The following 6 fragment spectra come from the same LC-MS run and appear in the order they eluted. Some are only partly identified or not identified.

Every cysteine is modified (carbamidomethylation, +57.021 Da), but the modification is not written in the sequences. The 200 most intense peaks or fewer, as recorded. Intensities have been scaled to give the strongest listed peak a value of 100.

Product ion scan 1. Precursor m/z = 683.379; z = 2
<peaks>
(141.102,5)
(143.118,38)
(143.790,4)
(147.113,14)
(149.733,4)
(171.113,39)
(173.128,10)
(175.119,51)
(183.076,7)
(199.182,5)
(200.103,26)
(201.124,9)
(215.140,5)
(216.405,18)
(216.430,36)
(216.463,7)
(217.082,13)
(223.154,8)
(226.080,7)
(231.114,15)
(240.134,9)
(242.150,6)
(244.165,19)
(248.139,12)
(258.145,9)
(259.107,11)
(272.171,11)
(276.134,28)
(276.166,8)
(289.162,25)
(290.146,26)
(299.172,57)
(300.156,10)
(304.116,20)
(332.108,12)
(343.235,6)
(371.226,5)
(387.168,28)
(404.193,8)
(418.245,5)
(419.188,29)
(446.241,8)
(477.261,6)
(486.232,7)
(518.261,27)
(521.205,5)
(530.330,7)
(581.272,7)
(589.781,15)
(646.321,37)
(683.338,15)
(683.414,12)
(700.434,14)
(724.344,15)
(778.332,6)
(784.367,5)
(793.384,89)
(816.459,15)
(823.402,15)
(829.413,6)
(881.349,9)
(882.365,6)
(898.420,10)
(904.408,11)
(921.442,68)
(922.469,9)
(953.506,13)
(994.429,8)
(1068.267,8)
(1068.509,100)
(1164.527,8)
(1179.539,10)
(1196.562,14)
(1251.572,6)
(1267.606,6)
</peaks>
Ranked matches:
#1 EGIIHSLIVDNR: 90%
Formula: C59H100N18O19
Monoisotopic mass: 1364.7412 Da
Backbone bonds with an ion: 6 of 11
Fragment matches: 175.12: y(1); 289.16: y(2); 300.16: b(3); 387.17: y(3)-NH3; 404.19: y(3); 477.26: y(8)²⁺; 486.23: y(4)-NH3; 816.46: y(7); 953.51: y(8)

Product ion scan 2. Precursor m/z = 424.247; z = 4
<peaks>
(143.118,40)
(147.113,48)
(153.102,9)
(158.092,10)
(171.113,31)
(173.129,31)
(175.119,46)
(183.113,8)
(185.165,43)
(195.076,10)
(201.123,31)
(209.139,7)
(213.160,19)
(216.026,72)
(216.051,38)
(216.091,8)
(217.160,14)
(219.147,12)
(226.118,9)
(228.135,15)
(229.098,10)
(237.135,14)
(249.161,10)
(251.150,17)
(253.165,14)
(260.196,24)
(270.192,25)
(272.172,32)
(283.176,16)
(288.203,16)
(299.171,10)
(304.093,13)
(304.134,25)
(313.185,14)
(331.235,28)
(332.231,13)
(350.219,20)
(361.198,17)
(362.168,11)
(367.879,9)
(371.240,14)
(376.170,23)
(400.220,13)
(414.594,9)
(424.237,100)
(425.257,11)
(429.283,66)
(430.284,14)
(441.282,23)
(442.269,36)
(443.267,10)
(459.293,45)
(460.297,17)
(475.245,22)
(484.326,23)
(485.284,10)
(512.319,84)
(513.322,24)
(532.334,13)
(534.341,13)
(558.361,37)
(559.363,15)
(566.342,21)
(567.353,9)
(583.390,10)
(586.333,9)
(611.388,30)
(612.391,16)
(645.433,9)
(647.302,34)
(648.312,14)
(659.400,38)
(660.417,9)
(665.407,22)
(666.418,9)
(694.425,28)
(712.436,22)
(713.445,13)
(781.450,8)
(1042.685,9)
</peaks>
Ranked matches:
#1 TPYLGDVAVIVHPGKK: 90%
Formula: C79H128N20O21
Monoisotopic mass: 1692.9563 Da
Backbone bonds with an ion: 8 of 15
Fragment matches: 147.11: y(1); 171.11: a(2); 332.23: y(3); 362.17: b(3); 429.28: y(4); 430.28: y(4) iso1; 475.25: b(4); 566.34: y(5); 647.30: b(6); 665.41: y(6)
Further peaks fit a co-eluting peptide: LRLEVTVQALK/3 at m/z 423.93, with 260.20: y(2); 270.19: b(2); 331.24: y(3); 459.29: y(4); 512.32: b(4); 558.36: y(5); 611.39: b(5); 712.44: b(6)

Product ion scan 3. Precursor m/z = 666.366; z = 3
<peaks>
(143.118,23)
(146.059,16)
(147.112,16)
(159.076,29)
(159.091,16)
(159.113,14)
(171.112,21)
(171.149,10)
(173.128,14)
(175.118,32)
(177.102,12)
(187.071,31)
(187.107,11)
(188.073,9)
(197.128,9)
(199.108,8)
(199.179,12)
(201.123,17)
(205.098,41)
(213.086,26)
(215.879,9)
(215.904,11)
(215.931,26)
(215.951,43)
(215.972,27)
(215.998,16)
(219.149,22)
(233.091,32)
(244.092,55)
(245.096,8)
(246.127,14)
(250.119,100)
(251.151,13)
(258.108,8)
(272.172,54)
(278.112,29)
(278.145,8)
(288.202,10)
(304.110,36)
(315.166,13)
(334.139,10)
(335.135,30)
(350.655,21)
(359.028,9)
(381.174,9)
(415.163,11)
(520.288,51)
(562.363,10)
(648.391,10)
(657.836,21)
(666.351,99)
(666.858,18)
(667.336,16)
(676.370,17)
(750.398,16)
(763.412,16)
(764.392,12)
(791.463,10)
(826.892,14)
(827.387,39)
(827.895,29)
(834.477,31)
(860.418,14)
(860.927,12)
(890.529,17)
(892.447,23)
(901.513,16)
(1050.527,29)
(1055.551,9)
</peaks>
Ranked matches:
#1 HIVVISGAGISAESGVPTFR: 90%
Formula: C89H145N25O27
Monoisotopic mass: 1996.0742 Da
Backbone bonds with an ion: 9 of 19
Fragment matches: 175.12: y(1); 251.15: b(2); 520.29: y(4); 562.36: b(5); 676.37: y(6); 763.41: y(7); 834.48: b(9); 892.45: y(8); 1050.53: y(10)

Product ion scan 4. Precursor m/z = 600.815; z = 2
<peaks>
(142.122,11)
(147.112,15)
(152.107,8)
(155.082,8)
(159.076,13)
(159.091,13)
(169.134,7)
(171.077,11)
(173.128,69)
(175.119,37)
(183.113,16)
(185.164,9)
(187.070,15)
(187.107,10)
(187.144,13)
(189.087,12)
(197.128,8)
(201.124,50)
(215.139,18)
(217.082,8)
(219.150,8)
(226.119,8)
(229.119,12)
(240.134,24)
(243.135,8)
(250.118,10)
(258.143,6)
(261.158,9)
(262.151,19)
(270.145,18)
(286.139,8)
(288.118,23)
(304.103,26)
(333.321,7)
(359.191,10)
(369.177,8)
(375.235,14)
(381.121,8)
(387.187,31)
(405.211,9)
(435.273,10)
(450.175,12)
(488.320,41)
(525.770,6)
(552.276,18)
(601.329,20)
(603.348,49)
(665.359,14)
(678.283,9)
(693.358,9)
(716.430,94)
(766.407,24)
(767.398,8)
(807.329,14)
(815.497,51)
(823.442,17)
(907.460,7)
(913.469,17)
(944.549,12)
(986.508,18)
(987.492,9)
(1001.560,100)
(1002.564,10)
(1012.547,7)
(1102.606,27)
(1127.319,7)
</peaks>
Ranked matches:
#1 STVFTIFGSNK: 90%
Formula: C55H85N13O17
Monoisotopic mass: 1199.6186 Da
Backbone bonds with an ion: 8 of 10
Fragment matches: 147.11: y(1); 171.08: b(2)-H2O; 189.09: b(2); 261.16: y(2); 270.15: b(3)-H2O; 405.21: y(4); 552.28: y(5); 665.36: y(6); 766.41: y(7); 913.47: y(8); 1012.55: y(9)
Further peaks fit a co-eluting peptide: VTGEVLDILSR/2 at m/z 601.34, with 175.12: y(1); 201.12: b(2); 258.14: b(3); 262.15: y(2); 375.24: y(3); 387.19: b(4); 488.32: y(4); 603.35: y(5); 716.43: y(6); 815.50: y(7); 1001.56: y(9); 1102.61: y(10)

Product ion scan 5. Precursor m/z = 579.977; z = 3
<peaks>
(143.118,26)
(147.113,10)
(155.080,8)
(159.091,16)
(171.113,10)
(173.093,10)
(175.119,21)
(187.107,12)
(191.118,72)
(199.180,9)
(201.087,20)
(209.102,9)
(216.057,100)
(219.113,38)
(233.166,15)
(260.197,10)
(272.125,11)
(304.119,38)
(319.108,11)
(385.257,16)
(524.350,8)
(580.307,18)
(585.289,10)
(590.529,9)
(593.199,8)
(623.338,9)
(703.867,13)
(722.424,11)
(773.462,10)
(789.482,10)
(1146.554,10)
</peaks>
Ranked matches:
#1 AFIGWNEFIM[Oxidation]KPIR: 90%
Formula: C83H124N20O19S
Monoisotopic mass: 1736.9072 Da
Backbone bonds with an ion: 4 of 13
Fragment matches: 159.09: imm(W); 175.12: y(1); 191.12: a(2); 219.11: b(2); 385.26: y(3); 703.87: y(11)²⁺

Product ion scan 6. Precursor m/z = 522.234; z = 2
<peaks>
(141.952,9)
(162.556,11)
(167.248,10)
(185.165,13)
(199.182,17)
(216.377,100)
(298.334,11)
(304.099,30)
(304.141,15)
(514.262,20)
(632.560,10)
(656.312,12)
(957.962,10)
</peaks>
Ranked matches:
#1 NSWSCVYK: 60%
Fragment matches: 656.31: y(5)

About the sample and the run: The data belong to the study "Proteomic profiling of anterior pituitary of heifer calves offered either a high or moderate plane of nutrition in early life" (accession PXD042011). Sample from Bos taurus. Recorded for this sample: material: anterior pituitary; time: 21 weeks of age. Protease for the digest: trypsin. Setup: Q Exactive HF, HCD.